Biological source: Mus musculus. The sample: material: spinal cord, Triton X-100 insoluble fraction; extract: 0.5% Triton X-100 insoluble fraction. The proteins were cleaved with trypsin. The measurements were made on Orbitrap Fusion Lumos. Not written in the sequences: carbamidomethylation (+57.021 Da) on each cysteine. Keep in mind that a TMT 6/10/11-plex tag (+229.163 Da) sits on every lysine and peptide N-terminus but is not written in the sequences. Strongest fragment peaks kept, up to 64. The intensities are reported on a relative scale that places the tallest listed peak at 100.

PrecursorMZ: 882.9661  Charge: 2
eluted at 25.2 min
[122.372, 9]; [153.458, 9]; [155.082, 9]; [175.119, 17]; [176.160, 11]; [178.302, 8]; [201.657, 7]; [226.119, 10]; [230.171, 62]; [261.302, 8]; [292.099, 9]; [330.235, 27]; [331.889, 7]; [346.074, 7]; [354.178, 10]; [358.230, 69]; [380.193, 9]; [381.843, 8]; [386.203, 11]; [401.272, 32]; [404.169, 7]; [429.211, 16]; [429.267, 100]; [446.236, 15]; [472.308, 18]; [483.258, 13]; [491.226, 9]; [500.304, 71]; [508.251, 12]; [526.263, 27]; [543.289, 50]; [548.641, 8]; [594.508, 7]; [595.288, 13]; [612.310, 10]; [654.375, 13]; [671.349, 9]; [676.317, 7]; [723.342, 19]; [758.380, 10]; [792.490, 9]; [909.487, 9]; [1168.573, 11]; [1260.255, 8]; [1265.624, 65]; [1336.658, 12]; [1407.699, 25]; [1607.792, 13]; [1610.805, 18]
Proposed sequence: QAAPGPQQSQPPSSR (almost certain)
PTMs: only the fixed ones; Chemical formula: C71[13C]4H122N23[15N]O25; Theoretical neutral mass: 1763.9117 Da; Matched intensity: 75%; Species: Mus musculus; Order not fixed by the main ion series: P6-Q8, P12-S14
Peak annotations:
[122.372, 9] "?"; [153.458, 9] "?"; [155.082, 9] "internal-PG"; [175.119, 17] "y1"; [176.160, 11] "?"; [178.302, 8] "?"; [201.657, 7] "?"; [226.119, 10] "internal-PQ"; [230.171, 62] "cleaved tag"; [261.302, 8] "?"; [292.099, 9] "?"; [330.235, 27] "a1"; [331.889, 7] "?"; [346.074, 7] "?"; [354.178, 10] "internal-PQQ"; [358.230, 69] "b1"; [380.193, 9] "internal-PGPQ"; [381.843, 8] "?"; [386.203, 11] "?"; [401.272, 32] "a2"; [404.169, 7] "?"; [429.211, 16] "y4-NH3"; [429.267, 100] "b2"; [446.236, 15] "y4"; [472.308, 18] "a3"; [483.258, 13] "?"; [491.226, 9] "?"; [500.304, 71] "b3"; [508.251, 12] "internal-PGPQQ"; [526.263, 27] "y5-NH3"; [543.289, 50] "y5"; [548.641, 8] "?"; [594.508, 7] "?"; [595.288, 13] "internal-PGPQQS"; [612.310, 10] "?"; [654.375, 13] "b5"; [671.349, 9] "y6"; [676.317, 7] "?"; [723.342, 19] "?"; [758.380, 10] "y7"; [792.490, 9] "?"; [909.487, 9] "?"; [1168.573, 11] "y11"; [1260.255, 8] "?"; [1265.624, 65] "y12"; [1336.658, 12] "y13"; [1407.699, 25] "y14"; [1607.792, 13] "?"; [1610.805, 18] "?"